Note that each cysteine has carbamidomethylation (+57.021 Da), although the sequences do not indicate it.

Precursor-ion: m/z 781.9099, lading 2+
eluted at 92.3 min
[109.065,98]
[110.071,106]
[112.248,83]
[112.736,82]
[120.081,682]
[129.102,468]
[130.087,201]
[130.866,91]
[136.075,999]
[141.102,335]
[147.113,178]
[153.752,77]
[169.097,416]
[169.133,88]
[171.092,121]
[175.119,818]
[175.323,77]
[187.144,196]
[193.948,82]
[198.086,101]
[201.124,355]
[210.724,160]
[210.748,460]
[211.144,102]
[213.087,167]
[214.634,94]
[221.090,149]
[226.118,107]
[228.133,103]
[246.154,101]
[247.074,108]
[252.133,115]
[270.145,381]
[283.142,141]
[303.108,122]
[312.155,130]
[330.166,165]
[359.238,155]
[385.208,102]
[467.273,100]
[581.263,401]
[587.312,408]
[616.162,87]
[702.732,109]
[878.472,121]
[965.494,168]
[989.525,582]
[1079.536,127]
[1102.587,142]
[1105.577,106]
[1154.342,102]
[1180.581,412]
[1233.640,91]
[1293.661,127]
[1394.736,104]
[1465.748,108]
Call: PATLTNSLYQDLAR
Confidence: firm, 99%
Formula: C68H111N19O23; Calculated mass: 1561.8100 Da; Share of listed intensity explained: 38%; Bond coverage: 10 of 13; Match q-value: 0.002; Order not fixed by the main ion series: L8-D11
Peak identities:
* 136.075 = imm(Y)
* 141.102 = a2
* 169.097 = b2
* 175.119 = y1
* 246.154 = y2
* 252.133 = b3-H2O
* 270.145 = b3
* 359.238 = y3
* 878.472 = y7
* 965.494 = y8
* 1079.536 = y9
* 1180.581 = y10
* 1293.661 = y11
* 1394.736 = y12
* 1465.748 = y13

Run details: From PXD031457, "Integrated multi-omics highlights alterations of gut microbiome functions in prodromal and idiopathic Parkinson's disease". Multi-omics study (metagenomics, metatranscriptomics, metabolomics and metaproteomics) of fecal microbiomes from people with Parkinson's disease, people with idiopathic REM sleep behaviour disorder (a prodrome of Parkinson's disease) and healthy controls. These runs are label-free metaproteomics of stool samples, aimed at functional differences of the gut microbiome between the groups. Experimental condition: organism: human gut metagenome; material: feces. The enzyme used for digestion was trypsin. Source instrument: Q Exactive HF.